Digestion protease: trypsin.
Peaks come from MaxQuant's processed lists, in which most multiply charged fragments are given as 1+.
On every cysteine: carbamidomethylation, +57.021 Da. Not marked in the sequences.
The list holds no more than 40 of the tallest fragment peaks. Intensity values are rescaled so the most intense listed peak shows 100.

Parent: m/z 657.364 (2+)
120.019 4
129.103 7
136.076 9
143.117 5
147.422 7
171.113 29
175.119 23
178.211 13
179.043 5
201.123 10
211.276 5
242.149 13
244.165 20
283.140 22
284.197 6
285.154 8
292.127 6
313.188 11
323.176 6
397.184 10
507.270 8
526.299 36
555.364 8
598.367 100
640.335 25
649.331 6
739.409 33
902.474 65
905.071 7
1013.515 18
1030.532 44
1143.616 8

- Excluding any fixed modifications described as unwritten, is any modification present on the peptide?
  Negative.

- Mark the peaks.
    129.103 y1-H2O
  136.076 immonium Y
  143.117 a2
  171.113 b2
  242.149 int. IQ
  244.165 y2
  283.140 int. NPA
  284.197 b3
  292.127 int. QY
  313.188 int. AIQ
  397.184 int. NPAN
  526.299 y5
  640.335 y6
  739.409 y7
  902.474 y8
  1030.532 y9
  1143.616 y10

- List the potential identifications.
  {"VAIQYVNPANPK": 0.99}

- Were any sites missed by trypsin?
  Zero missed sites.

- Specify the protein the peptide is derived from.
  mRNA export factor (LOC113494401, A0A7E5VJP8, Trichoplusia ni), residues 225 to 236.